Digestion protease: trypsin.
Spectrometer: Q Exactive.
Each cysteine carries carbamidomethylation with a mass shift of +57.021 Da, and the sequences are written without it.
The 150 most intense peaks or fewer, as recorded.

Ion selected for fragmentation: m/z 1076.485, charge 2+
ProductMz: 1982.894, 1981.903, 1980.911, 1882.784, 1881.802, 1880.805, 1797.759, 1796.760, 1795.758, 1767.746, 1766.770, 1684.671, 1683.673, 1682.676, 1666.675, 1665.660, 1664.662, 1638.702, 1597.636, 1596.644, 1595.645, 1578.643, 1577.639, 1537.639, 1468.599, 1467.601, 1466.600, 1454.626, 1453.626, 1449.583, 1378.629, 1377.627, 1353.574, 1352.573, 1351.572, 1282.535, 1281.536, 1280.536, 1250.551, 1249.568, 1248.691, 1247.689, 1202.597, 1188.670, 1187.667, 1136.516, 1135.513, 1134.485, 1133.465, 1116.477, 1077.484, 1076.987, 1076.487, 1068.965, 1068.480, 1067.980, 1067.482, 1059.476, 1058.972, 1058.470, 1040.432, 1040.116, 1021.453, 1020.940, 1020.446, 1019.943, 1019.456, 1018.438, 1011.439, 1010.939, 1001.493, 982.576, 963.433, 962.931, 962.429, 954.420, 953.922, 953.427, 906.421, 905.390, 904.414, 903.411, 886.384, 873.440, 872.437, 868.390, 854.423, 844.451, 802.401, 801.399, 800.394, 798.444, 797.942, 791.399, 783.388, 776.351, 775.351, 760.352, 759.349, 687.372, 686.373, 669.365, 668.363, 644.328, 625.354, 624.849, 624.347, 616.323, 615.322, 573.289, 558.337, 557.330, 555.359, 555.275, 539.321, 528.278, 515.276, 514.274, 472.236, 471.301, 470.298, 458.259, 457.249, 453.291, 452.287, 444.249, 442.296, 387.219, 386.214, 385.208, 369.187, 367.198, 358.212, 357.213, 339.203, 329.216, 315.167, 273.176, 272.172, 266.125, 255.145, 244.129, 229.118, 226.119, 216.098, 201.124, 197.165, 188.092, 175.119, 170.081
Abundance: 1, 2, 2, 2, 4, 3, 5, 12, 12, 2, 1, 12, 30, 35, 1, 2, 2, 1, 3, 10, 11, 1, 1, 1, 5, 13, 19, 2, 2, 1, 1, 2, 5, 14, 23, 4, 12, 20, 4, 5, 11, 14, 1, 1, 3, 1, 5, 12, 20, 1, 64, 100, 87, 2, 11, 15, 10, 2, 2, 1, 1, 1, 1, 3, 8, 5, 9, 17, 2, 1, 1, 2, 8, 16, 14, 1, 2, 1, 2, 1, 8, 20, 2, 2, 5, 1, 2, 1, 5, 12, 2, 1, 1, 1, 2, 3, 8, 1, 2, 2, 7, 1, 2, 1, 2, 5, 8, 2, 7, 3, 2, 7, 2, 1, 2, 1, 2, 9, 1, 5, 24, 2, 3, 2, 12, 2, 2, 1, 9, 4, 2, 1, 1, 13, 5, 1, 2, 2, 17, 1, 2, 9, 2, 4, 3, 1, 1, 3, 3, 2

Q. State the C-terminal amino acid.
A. R, that is, arginine.

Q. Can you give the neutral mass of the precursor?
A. The value is 2150.955 Da, the product of (m/z − 1.00728) and 2.

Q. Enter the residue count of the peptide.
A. Peptide length = 19 residues.

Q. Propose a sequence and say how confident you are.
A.
1) IDKLSEDAFDDQCTGANPR (prob. 99%)

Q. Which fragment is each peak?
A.
175.119 → y(1)
201.124 → a(2)
229.118 → b(2)
244.129 → internal DK
255.145 → y(2)-17
272.172 → y(2)
273.176 → y(2) 13C
329.216 → a(3)
339.203 → b(3)-18
357.213 → b(3)
358.212 → b(3) 13C
369.187 → y(3)-17
386.214 → y(3)
387.219 → y(3) 13C
442.296 → a(4)
444.249 → internal DKLS
452.287 → b(4)-18
453.291 → b(4)-18 13C
457.249 → y(4)
458.259 → internal KLSE
470.298 → b(4)
471.301 → b(4) 13C
514.274 → y(5)
515.276 → y(5) 13C
539.321 → b(5)-18
557.330 → b(5)
558.337 → b(5) 13C
615.322 → y(6)
616.323 → y(6) 13C
668.363 → b(6)-18
669.365 → b(6)-18 13C
686.373 → b(6)
687.372 → b(6) 13C
775.351 → y(7)
776.351 → y(7) 13C
783.388 → b(7)-18
801.399 → b(7)
802.401 → b(7) 13C
844.451 → a(8)
854.423 → b(8)-18
872.437 → b(8)
873.440 → b(8) 13C
886.384 → y(8)-17
903.411 → y(8)
904.414 → y(8) 13C
953.427 → y(17)-18^2+
953.922 → y(17)-17^2+
954.420 → y(17)-17^2+ 13C
962.429 → y(17)^2+
962.931 → y(17)^2+ 13C
963.433 → y(17)^2+ 13C2
1001.493 → b(9)-18
1010.939 → y(18)-18^2+
1011.439 → y(18)-18^2+ 13C
1018.438 → y(9)
1019.456 → y(9) 13C
1019.943 → y(18)^2+
1020.446 → y(18)^2+ 13C
1020.940 → y(18)^2+ 13C2
1021.453 → y(18)^2+ 13C3
1067.482 → parent-18^2+
1067.980 → parent-17^2+
1068.480 → parent-17^2+ 13C
1068.965 → parent-17^2+ 13C2
1076.487 → parent^2+
1076.987 → parent^2+ 13C
1077.484 → parent^2+ 13C2
1133.465 → y(10)
1134.485 → y(10) 13C
1249.568 → b(11)
1250.551 → b(11) 13C
1280.536 → y(11)
1281.536 → y(11) 13C
1282.535 → y(11) 13C2
1351.572 → y(12)
1352.573 → y(12) 13C
1353.574 → y(12) 13C2
1377.627 → b(12)
1378.629 → b(12) 13C
1449.583 → y(13)-17
1466.600 → y(13)
1467.601 → y(13) 13C
1468.599 → y(13) 13C2
1537.639 → b(13)
1577.639 → y(14)-18
1578.643 → y(14)-18 13C
1595.645 → y(14)
1596.644 → y(14) 13C
1597.636 → y(14) 13C2
1638.702 → b(14)
1664.662 → y(15)-18
1665.660 → y(15)-17
1666.675 → y(15)-17 13C
1682.676 → y(15)
1683.673 → y(15) 13C
1684.671 → y(15) 13C2
1766.770 → b(16)
1767.746 → b(16) 13C
1795.758 → y(16)
1796.760 → y(16) 13C
1797.759 → y(16) 13C2
1880.805 → b(17)
1881.802 → b(17) 13C
1882.784 → b(17) 13C2

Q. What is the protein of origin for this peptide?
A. Aldehyde-alcohol dehydrogenase (adhE, A0A6L9JRQ6), residues 829 to 847.

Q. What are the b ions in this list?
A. b2, b3, b4, b5, b6, b7, b8, b11, b12, b13, b14, b16 and b17.